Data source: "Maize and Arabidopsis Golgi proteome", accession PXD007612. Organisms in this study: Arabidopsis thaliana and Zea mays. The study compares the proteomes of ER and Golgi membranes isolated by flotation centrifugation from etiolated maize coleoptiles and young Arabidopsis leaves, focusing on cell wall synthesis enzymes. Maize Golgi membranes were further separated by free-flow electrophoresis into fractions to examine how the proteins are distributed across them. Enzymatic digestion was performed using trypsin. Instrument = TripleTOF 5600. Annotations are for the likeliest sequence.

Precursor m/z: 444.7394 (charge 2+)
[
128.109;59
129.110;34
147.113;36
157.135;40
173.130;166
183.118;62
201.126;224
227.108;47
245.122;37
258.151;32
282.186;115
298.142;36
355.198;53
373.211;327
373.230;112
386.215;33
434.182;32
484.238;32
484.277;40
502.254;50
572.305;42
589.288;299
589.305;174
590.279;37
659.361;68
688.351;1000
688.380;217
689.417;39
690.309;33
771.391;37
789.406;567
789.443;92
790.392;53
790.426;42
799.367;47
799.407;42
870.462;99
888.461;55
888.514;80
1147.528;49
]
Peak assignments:
- 147.11: y1
- 173.13: a2
- 183.12: b2-H2O
- 201.13: b2
- 227.11: int EP
- 258.15: y2-H2O
- 282.19: b3-H2O
- 355.20: y3-H2O
- 373.21: y3
- 484.24: y4-H2O
- 502.25: y4
- 589.29: y5
- 688.35: y6
- 771.39: y7-H2O
- 789.41: y7
- 888.46: precursor
Possible peptides:
- VTVSEPEK, 0.99
Modified residues: none
Molecular formula: C38H65N9O15
Calculated mass: 887.4600 Da
Precursor error: +4.8 ppm
Bonds covered: 6 of 7
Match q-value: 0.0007
Residues the ladder does not order: P6-E7